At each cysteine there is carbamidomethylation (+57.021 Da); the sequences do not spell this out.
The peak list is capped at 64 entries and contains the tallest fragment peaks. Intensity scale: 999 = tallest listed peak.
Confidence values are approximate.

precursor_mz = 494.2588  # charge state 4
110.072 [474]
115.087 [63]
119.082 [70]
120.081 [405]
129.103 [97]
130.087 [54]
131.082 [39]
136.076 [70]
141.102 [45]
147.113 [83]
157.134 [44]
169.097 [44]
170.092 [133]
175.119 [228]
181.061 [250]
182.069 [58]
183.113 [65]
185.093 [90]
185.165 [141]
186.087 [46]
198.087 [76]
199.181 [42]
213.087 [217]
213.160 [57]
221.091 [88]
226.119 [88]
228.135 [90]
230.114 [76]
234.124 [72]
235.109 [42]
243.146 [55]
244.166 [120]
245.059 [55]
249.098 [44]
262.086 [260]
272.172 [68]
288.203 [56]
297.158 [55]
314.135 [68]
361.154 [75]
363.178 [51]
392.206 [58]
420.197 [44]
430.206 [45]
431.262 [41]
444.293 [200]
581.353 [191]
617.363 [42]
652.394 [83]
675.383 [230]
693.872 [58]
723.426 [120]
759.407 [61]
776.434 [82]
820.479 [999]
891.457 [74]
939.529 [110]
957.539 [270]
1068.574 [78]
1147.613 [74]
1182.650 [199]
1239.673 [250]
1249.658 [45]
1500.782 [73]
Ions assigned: y1 +R (175.12) | y2 +L (288.20) | y4 +GV (444.29) | y5 +H (581.35) | y6 +A (652.39) | y7 +A (723.43) | y8 +P (820.48) | y9 +H (957.54) | y11 +PQ (1182.65) | y12 +G (1239.67) | y13²⁺ +F (693.87) | y14 +N (1500.78) | b2 +NM(ox) (262.09) | b3 +V (361.15) | y10-NH3 (1068.57) | b2-CH4SO (198.09) | b2-NH3 (245.06) | b3-CH4SO (297.16) | b17-H2O²⁺ (891.46) | int. PA-CO (141.10) | int. PA (169.10) | int. VL-CO (185.17) | int. VL (213.16) | int. PQ (226.12) | int. LN (228.14) | int. PQH (363.18) | int. GPQH (420.20) | int. FGPQ (430.21) | imm(H) (110.07) | imm(F) (120.08)
Putative IDs:
* NM(ox)VLNFGPQHPAAHGVLR: 0.85
* NM(ox)VINFGPQHPAAHGVLR: 0.15
I/L variants: identical fragment masses.
PTMs: oxidation on M2; Chemical formula: C87H136N28O23S; Theoretical neutral mass: 1973.0054 Da; Precursor error: +0.4 ppm; Matched intensity: 64%; Backbone bonds with an ion: 14 of 17; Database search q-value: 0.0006; Neutral mass: 1973.006 Da; Order taken from the database: N1-M2, P8-Q9, G15-V16

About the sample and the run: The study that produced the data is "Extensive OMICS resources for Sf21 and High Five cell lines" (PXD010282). Species in the dataset: Spodoptera frugiperda and Trichoplusia ni. Experimental condition: strain: Sf21; material: cells; extract: tryptic peptides, high pH reversed-phase prefractionated; method: MaxQuant Andromeda peak list, HCD FTMS. enzyme=trypsin. Fragment peaks have been charge-reduced to 1+ wherever their charge could be determined.